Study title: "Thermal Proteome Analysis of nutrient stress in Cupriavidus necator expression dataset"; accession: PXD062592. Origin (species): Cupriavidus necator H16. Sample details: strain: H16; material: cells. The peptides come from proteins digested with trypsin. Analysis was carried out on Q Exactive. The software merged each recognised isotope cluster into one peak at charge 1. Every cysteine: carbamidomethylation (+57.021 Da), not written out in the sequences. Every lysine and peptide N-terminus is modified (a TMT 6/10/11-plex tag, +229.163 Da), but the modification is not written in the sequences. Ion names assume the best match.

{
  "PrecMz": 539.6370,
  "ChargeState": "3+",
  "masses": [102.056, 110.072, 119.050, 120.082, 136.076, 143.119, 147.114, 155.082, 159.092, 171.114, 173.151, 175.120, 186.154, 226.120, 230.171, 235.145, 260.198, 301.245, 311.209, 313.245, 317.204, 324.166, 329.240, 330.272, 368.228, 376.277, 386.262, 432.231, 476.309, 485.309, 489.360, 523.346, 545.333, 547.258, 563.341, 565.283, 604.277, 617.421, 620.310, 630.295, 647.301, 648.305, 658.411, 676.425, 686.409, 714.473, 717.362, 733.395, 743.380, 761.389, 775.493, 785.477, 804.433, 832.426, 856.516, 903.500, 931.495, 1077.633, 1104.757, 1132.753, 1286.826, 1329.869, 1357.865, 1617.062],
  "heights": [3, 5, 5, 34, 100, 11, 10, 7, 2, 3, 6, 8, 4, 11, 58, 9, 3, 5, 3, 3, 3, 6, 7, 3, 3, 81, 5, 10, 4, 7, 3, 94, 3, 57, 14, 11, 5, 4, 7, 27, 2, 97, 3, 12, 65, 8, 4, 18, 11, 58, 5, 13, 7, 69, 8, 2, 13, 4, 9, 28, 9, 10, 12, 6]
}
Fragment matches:
120.08: F immonium
136.08: Y immonium
143.12: int AV-CO
171.11: int AV
230.17: cleaved tag
317.20: b1
376.28: y1
432.23: b2
485.31: y6^2
523.35: y2
547.26: b3
620.31: a4
630.30: b4-H2O
648.31: b4
686.41: y3
733.40: a5
743.38: b5-H2O
761.39: b5
785.48: y4
804.43: a6
832.43: b6
856.52: y5
903.50: a7
931.50: b7
Best hit: SDDTIAVYFK [confident, 99%]
Modified residues: only the fixed ones | Formula: C69[13C]8H119N13[15N]2O22 | Theoretical neutral mass: 1615.8863 Da | Precursor mass error: +1.8 ppm | Intensity explained: 76% | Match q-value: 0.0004 | Taxon: Cupriavidus necator | Neutral mass: 1615.889 Da | Stretches of unproven order: none